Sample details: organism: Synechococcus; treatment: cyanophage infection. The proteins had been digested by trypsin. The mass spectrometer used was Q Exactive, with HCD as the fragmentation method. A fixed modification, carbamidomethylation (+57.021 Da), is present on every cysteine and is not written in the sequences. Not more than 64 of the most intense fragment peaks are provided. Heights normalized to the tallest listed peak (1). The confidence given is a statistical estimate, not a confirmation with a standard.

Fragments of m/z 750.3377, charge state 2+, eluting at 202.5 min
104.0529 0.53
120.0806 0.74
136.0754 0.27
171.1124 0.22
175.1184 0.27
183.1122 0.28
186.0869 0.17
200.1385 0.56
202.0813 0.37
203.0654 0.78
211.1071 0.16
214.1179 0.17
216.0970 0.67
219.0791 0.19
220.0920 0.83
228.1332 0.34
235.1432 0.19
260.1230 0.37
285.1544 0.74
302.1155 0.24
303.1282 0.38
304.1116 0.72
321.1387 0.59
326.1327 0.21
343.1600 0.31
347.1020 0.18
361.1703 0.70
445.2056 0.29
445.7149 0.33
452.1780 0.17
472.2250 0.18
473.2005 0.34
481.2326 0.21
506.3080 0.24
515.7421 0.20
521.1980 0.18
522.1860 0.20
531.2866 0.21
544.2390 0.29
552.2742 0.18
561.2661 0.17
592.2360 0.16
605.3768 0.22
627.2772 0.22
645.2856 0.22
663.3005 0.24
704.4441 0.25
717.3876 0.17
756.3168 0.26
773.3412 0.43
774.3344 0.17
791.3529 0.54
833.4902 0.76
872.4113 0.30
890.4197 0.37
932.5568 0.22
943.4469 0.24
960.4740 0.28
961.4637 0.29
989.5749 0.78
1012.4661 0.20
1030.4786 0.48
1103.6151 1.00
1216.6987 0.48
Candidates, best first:
- QVDFATEVASMTNS | 99%
Modifications: none | Chemical formula: C62H98N16O25S | Calculated monoisotopic mass: 1498.6610 Da | Precursor error: -0.1 ppm | Intensity explained: 54% | Bonds covered: 9 of 13 | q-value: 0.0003 | Measured neutral mass: 1498.661 Da | Stretches of unproven order: Q1-V2, F4-A5, T6-E7, N13-S14
Fragment matches: [(104.0529, "Imm-M"), (120.0806, "Imm-F"), (171.1124, "internal VA"), (200.1385, "a(2)"), (202.0813, "y(2)-H2O"), (203.0654, "y(2)-NH3"), (211.1071, "b(2)-NH3"), (216.0970, "internal TN"), (219.0791, "internal SM"), (220.0920, "y(2)"), (228.1332, "b(2)"), (303.1282, "y(3)-H2O"), (304.1116, "y(3)-NH3"), (321.1387, "y(3)"), (326.1327, "b(3)-NH3"), (343.1600, "b(3)"), (452.1780, "y(4)"), (473.2005, "b(4)-NH3"), (521.1980, "y(5)-H2O"), (522.1860, "y(5)-NH3"), (544.2390, "b(5)-NH3"), (561.2661, "b(5)"), (592.2360, "y(6)-H2O"), (645.2856, "b(6)-NH3"), (773.3412, "b(7)-H2O"), (774.3344, "b(7)-NH3"), (791.3529, "b(7)"), (872.4113, "b(8)-H2O"), (890.4197, "b(8)"), (943.4469, "b(9)-H2O"), (961.4637, "b(9)"), (1030.4786, "b(10)-H2O")]